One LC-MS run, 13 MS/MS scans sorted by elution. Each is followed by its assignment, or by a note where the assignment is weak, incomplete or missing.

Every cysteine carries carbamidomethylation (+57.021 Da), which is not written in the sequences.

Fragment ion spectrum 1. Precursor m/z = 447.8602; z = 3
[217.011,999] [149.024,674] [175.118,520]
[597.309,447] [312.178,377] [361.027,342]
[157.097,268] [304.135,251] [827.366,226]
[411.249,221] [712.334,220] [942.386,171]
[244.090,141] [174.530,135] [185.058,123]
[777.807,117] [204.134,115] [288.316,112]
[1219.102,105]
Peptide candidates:
  GVGGEDDDGEVHR | confident
Peak annotations: 175.12 is y1, 597.31 is y5, 312.18 is y2, 157.10 is b2, 827.37 is y7, 411.25 is y3, 712.33 is y6, 942.39 is y8

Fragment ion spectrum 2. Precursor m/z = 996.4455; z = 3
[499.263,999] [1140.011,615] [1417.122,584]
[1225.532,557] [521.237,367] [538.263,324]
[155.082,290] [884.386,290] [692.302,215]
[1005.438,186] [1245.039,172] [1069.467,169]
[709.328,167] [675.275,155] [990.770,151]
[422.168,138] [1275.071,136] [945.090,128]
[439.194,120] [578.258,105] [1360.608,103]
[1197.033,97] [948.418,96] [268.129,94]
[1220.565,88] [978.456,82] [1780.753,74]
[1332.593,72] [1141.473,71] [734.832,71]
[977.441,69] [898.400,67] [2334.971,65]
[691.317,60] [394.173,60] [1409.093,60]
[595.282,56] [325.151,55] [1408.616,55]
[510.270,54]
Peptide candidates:
  GPP[Oxidation]GNVGNP[Oxidation]GVNGAP[Oxidation]GEAGRDGNP[Oxidation]GNDGPP[Oxidation]GR | doubtful
Peak annotations: 499.26 is y5, 1140.01 is y24^2+, 1417.12 is y30^2+, 1225.53 is y26^2+, 521.24 is b6-NH3, 538.26 is b6, 155.08 is b2, 884.39 is y18^2+, 692.30 is b8-NH3, 1005.44 is y21^2+, 1245.04 is b27^2+, 1069.47 is y11, 709.33 is b8, 990.77 is prec-NH3^3+, 422.17 is b5-NH3, 1275.07 is y27^2+, 945.09 is y30^3+, 439.19 is b5, 578.26 is b7-NH3, 1360.61 is y29^2+, 1197.03 is y25^2+, 948.42 is y20^2+, 268.13 is b3, 1220.57 is b14, 978.46 is b11, 734.83 is y15^2+, 977.44 is y31^3+, 898.40 is y9, 691.32 is b8-H2O, 595.28 is b7, 325.15 is b4, 1408.62 is y30-NH3^2+, 510.27 is a6

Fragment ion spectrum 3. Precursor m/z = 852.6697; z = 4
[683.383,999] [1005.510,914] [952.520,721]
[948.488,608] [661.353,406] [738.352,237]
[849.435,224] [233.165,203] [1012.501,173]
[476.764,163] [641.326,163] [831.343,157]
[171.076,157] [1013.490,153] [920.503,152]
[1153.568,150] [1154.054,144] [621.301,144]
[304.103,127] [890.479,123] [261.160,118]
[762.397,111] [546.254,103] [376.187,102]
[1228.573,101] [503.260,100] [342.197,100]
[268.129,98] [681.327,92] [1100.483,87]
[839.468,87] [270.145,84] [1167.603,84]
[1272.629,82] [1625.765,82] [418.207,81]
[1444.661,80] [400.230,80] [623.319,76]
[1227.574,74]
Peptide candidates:
  DGPRGPTGPIGPP[Oxidation]GP[Oxidation]AGQP[Oxidation]GDKGESGAP[Oxidation]GVP[Oxidation]GIAGPR | doubtful
Peak annotations: 683.38 is y7, 1005.51 is b11, 952.52 is y10, 948.49 is b10, 738.35 is b8, 476.76 is y10^2+, 171.08 is internal P[Oxidation]G, 1228.57 is b27^2+, 503.26 is b11^2+, 342.20 is y7^2+, 268.13 is internal GPP[Oxidation], 681.33 is b7, 839.47 is y9, 270.15 is internal P[Oxidation]GV, 1167.60 is y13, 1272.63 is b14, 418.21 is b9^2+, 400.23 is y4

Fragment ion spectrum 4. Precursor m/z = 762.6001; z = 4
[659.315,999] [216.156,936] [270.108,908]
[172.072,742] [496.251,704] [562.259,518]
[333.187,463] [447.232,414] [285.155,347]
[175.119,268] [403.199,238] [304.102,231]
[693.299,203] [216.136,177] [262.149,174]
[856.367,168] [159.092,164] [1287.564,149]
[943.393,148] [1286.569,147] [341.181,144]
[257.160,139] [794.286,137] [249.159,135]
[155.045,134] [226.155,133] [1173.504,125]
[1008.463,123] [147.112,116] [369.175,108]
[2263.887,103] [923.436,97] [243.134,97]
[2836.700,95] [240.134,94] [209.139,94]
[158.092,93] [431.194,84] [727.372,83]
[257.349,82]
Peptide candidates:
  GNLYWTDWNRDNPKIETSYMDGTNR via the M+1 peak | fairly confident
Peak annotations: 172.07 is b2, 562.26 is y5, 447.23 is y4, 285.16 is b3, 175.12 is y1, 693.30 is y6, 856.37 is y7, 159.09 is imm. W, 1287.56 is y11 isotope, 943.39 is y8, 1286.57 is y11, 257.16 is a3, 155.05 is b2-NH3, 158.09 is y1-NH3, 431.19 is b4-NH3

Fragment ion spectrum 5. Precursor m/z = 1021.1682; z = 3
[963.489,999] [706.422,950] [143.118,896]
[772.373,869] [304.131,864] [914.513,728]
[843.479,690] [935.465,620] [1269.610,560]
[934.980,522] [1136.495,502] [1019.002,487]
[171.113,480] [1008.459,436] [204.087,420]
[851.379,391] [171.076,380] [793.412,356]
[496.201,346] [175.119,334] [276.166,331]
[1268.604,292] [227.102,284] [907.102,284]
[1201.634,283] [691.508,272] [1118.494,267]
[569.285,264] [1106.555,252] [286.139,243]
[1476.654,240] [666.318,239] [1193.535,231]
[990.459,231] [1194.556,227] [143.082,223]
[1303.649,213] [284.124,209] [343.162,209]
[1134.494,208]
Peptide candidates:
  GLDGP[Oxidation]P[Oxidation]GPDGLQGP[Oxidation]P[Oxidation]GP[Oxidation]P[Oxidation]GTSSIAHGFLITR | doubtful
  GLDGPP[Oxidation]GP[Oxidation]DGLQGP[Oxidation]P[Oxidation]GP[Oxidation]P[Oxidation]GTSSIAHGFLITR | doubtful
Same sequence; the site is what is uncertain.
Peak annotations for the leading candidate: 963.49 is y19^2+, 706.42 is y6, 143.12 is a2, 914.51 is y8, 843.48 is y7, 934.98 is y18^2+, 1019.00 is y20-NH3^2+, 171.11 is b2, 1008.46 is b11, 171.08 is internal GP[Oxidation], 793.41 is y15^2+, 496.20 is internal P[Oxidation]P[Oxidation]GPD, 175.12 is y1, 276.17 is y2, 227.10 is internal P[Oxidation]P[Oxidation], 1118.49 is b12-H2O, 286.14 is b3, 1476.65 is b16, 1193.54 is b13, 990.46 is b11-H2O, 143.08 is internal GP[Oxidation]-CO, 1303.65 is y26^2+, 284.12 is internal GP[Oxidation]P[Oxidation], 343.16 is b4

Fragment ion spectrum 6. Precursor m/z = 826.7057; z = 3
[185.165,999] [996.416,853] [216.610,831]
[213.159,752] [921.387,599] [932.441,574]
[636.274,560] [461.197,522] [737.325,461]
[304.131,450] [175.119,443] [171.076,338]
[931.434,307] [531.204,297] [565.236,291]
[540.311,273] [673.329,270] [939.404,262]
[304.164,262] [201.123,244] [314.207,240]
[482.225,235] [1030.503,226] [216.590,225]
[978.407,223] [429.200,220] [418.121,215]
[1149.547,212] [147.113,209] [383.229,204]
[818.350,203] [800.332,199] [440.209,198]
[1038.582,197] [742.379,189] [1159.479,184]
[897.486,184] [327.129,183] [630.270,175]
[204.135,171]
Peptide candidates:
  LVTSPCCIVTSTYGW[Oxidation]TANM[Oxidation]ER | fairly confident
Peak annotations: 185.17 is a2, 996.42 is y8, 213.16 is b2, 921.39 is y7-H2O, 636.27 is y5, 461.20 is y7-H2O^2+, 737.33 is y6, 304.13 is internal W[Oxidation]T, 175.12 is y1, 931.43 is b8, 531.20 is internal PCCI, 565.24 is y4, 939.40 is y7, 304.16 is y2, 201.12 is internal VT, 314.21 is b3, 1030.50 is b9, 978.41 is y8-H2O, 418.12 is internal PCC, 383.23 is b4-H2O, 818.35 is b7, 800.33 is b7-H2O, 1159.48 is y9, 630.27 is internal PCCIV

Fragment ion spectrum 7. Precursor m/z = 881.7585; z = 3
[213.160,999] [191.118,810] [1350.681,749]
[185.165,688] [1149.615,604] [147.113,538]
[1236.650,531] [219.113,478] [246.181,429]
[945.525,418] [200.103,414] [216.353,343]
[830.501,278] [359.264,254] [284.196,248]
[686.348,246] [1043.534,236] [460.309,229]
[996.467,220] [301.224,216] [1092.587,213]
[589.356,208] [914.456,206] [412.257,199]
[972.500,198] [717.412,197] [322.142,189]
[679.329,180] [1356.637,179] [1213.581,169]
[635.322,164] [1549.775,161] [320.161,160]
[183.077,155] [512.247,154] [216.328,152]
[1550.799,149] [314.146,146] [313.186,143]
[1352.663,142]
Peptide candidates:
  AFTGYLGTDQSKW[Oxidation]EAYDATYLVK | doubtful
Peak annotations: 191.12 is a2, 147.11 is y1, 219.11 is b2, 246.18 is y2, 359.26 is y3, 1043.53 is y9, 972.50 is y8, 322.14 is internal TGY, 1356.64 is y11-H2O, 635.32 is b6-H2O, 320.16 is b3

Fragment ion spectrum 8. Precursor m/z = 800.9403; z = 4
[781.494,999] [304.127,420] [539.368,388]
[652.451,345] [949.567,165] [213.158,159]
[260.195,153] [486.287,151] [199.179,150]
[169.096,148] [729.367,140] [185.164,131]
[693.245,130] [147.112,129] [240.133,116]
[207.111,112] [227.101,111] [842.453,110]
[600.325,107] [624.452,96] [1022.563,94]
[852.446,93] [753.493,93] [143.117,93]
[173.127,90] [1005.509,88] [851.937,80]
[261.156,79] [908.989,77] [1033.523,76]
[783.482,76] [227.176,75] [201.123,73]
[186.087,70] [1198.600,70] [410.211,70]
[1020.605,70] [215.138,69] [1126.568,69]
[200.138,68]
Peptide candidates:
  VRGLLIEPAANSYLLAERDIYLENPEIK via the M+1 peak | fairly confident
Peak annotations: 781.49 is b7, 539.37 is b5, 652.45 is b6, 949.57 is b9, 260.20 is y2, 486.29 is y4, 169.10 is internal PA, 729.37 is y6, 147.11 is y1, 240.13 is internal PAA, 227.10 is internal EP, 842.45 is y7, 600.33 is y5, 624.45 is a6, 852.45 is y14^2+ isotope, 753.49 is a7, 1005.51 is y8, 851.94 is y14^2+, 1033.52 is y17^2+, 186.09 is internal AN, 1020.61 is b10

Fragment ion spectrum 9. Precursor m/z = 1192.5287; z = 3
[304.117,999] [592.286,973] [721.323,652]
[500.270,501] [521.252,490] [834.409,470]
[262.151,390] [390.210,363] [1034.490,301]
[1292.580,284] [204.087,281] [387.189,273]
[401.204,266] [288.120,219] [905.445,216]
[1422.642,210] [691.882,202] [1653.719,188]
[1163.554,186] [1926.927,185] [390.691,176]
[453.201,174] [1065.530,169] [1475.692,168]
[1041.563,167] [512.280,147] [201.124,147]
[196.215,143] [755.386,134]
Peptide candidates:
  VTDALPEPEPLGAMAASEDEEEEEEALEAMQSR via the M+2 peak | fairly confident
Peak annotations: 592.29 is y5, 721.32 is y6, 500.27 is b5, 521.25 is y4, 834.41 is y7, 262.15 is y2, 390.21 is y3, 1034.49 is y9, 1292.58 is y11, 387.19 is b4, 401.20 is internal TDAL, 288.12 is internal TDA, 905.45 is y8, 1163.55 is y10, 453.20 is internal PEPE, 201.12 is b2

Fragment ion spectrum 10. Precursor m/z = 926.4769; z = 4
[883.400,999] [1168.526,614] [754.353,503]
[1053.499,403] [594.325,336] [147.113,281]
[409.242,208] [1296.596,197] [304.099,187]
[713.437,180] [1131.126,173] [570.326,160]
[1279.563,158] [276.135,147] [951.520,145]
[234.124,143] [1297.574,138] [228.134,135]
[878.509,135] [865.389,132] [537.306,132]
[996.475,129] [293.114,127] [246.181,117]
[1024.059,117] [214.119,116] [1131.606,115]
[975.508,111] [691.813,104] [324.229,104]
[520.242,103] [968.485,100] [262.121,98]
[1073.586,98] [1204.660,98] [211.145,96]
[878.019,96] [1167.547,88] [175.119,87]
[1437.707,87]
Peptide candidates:
  LNKPFIFDTKPLIVQYEVNFQN[Deamidated]GIECGGAYVK | fairly confident
Peak annotations: 883.40 is y8, 1168.53 is y11, 754.35 is y7, 1053.50 is y10, 594.33 is y6, 147.11 is y1, 409.24 is y3, 1296.60 is y12, 713.44 is b6, 1279.56 is y12-NH3, 276.14 is internal FQ, 234.12 is internal NF-CO, 228.13 is b2, 865.39 is y8-H2O, 537.31 is y5, 996.48 is y9, 293.11 is internal YE, 246.18 is y2, 1024.06 is b17^2+, 214.12 is internal VN, 324.23 is internal PLI, 520.24 is internal VQYE, 262.12 is internal NF, 1073.59 is b18^2+, 1204.66 is b10, 211.15 is internal PL, 878.02 is b15^2+

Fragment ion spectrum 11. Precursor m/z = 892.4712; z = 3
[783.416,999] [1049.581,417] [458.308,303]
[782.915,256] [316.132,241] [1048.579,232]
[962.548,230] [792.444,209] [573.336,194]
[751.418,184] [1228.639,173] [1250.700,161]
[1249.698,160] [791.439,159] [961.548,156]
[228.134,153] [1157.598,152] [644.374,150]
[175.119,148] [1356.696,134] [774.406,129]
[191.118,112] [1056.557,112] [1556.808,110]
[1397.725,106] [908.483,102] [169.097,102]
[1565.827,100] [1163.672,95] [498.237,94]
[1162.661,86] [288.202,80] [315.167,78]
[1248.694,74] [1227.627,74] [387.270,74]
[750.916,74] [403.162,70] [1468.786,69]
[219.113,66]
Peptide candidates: unidentified

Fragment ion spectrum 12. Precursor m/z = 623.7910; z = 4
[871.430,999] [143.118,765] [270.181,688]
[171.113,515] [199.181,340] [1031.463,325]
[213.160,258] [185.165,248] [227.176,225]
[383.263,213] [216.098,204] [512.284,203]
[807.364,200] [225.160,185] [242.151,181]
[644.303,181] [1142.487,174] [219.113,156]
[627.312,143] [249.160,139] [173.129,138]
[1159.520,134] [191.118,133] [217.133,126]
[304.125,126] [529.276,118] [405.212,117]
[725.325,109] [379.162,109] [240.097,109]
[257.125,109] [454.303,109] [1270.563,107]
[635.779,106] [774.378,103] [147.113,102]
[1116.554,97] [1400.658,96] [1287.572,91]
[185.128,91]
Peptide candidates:
  PFIDLHYMVYMFQYDSTHGK | fairly confident
Peak annotations: 807.36 is y7, 644.30 is y6, 217.13 is a2, 529.28 is y5, 147.11 is y1, 1116.55 is b9

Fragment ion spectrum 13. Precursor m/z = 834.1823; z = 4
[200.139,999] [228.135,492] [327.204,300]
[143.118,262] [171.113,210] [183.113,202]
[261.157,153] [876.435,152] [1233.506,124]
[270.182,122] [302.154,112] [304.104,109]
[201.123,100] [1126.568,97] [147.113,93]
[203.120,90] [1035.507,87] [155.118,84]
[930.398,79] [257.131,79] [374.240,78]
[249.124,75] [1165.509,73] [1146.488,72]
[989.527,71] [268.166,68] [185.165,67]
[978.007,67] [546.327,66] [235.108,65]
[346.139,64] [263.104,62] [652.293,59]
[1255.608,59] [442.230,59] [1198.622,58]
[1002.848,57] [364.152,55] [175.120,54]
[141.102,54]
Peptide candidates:
  NLVDFTFVENVVHGHILAAEHLSQDTALGGK via the M+2 peak | fairly confident
Peak annotations: 200.14 is a2, 228.14 is b2, 327.20 is b3, 143.12 is internal LG-CO, 171.11 is internal LG, 183.11 is internal LS-H2O, 261.16 is y3, 876.44 is y9, 201.12 is internal LS, 147.11 is y1, 374.24 is y4, 249.12 is internal FT, 989.53 is y10, 978.01 is y19^2+, 546.33 is y6, 235.11 is internal DF-CO, 346.14 is internal DFT-H2O, 263.10 is internal DF, 442.23 is b4, 1198.62 is y23^2+, 364.15 is internal DFT

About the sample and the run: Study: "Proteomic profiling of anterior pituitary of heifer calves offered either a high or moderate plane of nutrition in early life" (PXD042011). organism=Bos taurus. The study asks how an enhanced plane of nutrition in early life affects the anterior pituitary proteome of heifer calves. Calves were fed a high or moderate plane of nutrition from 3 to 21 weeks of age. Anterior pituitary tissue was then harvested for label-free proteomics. The proteins had been digested by trypsin. MS2 spectra: HCD, acquired on Q Exactive HF.